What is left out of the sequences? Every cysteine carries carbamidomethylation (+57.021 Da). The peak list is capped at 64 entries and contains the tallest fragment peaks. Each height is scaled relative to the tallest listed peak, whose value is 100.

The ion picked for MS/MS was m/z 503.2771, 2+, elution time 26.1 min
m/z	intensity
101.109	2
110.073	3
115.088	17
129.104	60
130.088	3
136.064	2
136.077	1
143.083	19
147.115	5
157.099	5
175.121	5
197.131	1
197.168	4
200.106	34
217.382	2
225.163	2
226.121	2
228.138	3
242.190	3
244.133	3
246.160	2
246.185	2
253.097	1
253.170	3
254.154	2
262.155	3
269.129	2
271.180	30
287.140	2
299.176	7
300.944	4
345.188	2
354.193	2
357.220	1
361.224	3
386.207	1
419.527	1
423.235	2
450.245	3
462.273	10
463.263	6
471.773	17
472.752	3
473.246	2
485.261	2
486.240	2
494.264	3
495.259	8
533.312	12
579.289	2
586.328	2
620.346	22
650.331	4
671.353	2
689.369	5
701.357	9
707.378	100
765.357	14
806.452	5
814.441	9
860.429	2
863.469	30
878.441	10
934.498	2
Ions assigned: 115.088 = a2, 129.104 = internal-GV-CO, 143.083 = b2, 157.099 = internal-GV, 175.121 = y1, 200.106 = b3, 226.121 = internal-GVS-H2O, 228.138 = internal-AGV, 244.133 = internal-GVS, 262.155 = y2, 271.180 = a4, 299.176 = b4, 345.188 = y7-H2O^2, 354.193 = y7^2, 361.224 = y3, 386.207 = b5, 423.235 = y9-H2O^2, 462.273 = y4, 473.246 = b6, 533.312 = y5, 620.346 = y6, 689.369 = y7-H2O, 707.378 = y7, 806.452 = y8, 863.469 = y9
Peptide: AAGVSSATVSR 99%
Theoretical neutral mass: 1004.5251 Da | Mass error: +14.5 ppm | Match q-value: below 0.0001 | Residues the ladder does not order: none
Likely also present: KLDAEGM[Oxidation]VK (2+, m/z 503.77): 147.115 = y1, 242.190 = b2, 246.185 = y2, 357.220 = b3, 450.245 = y4, 579.289 = y5, 650.331 = y6, 765.357 = y7, 860.429 = b8, 878.441 = y8

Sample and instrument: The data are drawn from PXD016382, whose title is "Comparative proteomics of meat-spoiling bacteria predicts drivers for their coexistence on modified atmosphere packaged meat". Conditions of this sample: material: bacterial cells; medium: meat simulation medium; time: exponential growth phase. The proteins had been digested by trypsin. The fragmentation method was HCD, and the measurements were made on Q Exactive HF-X.